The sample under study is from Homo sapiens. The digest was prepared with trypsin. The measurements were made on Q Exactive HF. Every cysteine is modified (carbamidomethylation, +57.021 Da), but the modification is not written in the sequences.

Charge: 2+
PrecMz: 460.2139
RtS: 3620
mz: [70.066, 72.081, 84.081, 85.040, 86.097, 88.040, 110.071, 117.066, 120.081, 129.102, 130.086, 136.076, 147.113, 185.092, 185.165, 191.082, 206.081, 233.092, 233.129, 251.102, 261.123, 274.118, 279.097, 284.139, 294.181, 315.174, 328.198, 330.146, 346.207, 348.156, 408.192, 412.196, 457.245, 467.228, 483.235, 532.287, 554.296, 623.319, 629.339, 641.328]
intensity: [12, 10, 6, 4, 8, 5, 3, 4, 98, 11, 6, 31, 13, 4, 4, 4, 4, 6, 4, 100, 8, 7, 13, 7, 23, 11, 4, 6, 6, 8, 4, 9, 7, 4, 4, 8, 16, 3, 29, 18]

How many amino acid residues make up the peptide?
Residue count: 7.

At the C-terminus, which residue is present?
It is lysine (K).

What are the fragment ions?
147.113: y1 +K, 294.181: y2 +F, 457.245: y3 +Y, 554.296: y4 +P, 641.328: y5 +S, 279.097: b2 +DY, 129.102: y1-H2O, 130.086: y1-NH3, 623.319: y5-H2O, 88.040: a1, 251.102: a2, 185.092: internal SP, 233.129: internal PY-CO, 261.123: internal PY, 330.146: internal YSP-H2O, 348.156: internal YSP, 408.192: internal PYF, 70.066: immonium P, 84.081: immonium K-NH3, 120.081: immonium F, 136.076: immonium Y

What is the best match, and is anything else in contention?
DYSPYFK - 99%

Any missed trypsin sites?
Zero missed sites.